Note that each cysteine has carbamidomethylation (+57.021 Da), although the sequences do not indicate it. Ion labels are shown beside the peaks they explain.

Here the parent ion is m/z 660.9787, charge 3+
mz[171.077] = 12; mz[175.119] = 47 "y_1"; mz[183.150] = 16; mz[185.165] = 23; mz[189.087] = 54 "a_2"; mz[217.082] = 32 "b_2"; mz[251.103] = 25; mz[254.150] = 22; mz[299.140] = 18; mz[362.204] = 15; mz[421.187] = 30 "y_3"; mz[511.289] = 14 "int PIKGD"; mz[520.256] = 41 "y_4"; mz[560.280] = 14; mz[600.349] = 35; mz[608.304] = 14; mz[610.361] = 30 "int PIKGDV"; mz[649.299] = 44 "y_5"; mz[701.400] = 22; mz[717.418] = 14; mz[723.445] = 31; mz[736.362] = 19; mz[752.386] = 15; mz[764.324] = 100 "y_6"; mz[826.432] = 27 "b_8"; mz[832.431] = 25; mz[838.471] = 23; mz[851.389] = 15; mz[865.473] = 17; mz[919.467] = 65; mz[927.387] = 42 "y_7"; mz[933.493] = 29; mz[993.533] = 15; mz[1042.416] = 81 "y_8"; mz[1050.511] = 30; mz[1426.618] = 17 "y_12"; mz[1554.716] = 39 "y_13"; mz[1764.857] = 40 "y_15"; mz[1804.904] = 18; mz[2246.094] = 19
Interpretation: SEPIKGDVLN(deam)YDEVMDR (99%)
Molecular formula: C84H133N21O32S
Calculated monoisotopic mass: 1979.9146 Da
Share of listed intensity explained: 54%
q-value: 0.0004
Order not shown by the fragments: S1-E2, P3-I4, G6-V8, M15-D16

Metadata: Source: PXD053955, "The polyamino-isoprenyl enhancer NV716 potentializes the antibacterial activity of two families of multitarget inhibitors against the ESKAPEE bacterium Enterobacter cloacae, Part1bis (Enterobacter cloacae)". The material is from Enterobacter cloacae. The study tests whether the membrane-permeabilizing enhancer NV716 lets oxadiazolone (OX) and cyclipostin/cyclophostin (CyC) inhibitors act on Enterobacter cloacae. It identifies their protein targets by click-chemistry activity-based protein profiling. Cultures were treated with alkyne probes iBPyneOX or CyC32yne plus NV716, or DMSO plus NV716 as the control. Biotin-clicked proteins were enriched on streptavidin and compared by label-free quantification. Sample conditions: strain: ATCC 23355; material: cell lysate; extract: streptavidin enrichment of click-labelled proteins. The proteins were cleaved with trypsin. MS used: Q Exactive Plus. The software merged each recognised isotope cluster into one peak at charge 1.